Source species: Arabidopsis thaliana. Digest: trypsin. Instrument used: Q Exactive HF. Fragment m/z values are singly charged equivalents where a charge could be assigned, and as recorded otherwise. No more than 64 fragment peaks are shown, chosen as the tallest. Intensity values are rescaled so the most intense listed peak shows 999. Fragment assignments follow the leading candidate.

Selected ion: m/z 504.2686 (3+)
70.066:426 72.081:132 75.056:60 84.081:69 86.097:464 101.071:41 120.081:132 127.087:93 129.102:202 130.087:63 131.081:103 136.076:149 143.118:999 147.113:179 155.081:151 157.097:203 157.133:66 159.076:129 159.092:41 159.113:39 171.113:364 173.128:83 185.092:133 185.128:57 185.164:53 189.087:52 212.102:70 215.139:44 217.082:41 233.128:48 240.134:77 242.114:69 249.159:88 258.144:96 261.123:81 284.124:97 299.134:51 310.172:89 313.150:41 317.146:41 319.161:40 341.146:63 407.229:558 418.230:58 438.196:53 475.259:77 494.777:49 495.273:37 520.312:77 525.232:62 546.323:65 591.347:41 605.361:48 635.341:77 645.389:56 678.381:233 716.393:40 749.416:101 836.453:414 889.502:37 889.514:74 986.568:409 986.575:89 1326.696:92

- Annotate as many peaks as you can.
  - y1+, 147.113
- y3+, 319.161
- y4+, 418.230
- y5+, 546.323
- y6+, 645.389
- y8+, 889.514
- y9+, 986.568
- y12++, 635.341
- y13+, 1326.696
- y14+++, 475.259
- b2+, 185.092
- b3+, 242.114
- b6+, 525.232
- y1-H2O+, 129.102
- y1-NH3+, 130.087
- a2+, 157.097
- int(GPG), 212.102
- int(PGE), 284.124
- int(GPGE), 341.146
- int(PGPGE), 438.196
- Imm-P, 70.066
- Imm-V, 72.081
- Imm-K-NH3, 84.081
- Imm-F, 120.081

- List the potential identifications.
  SPGPGEPPFVKVGDK
Reliability: 0.99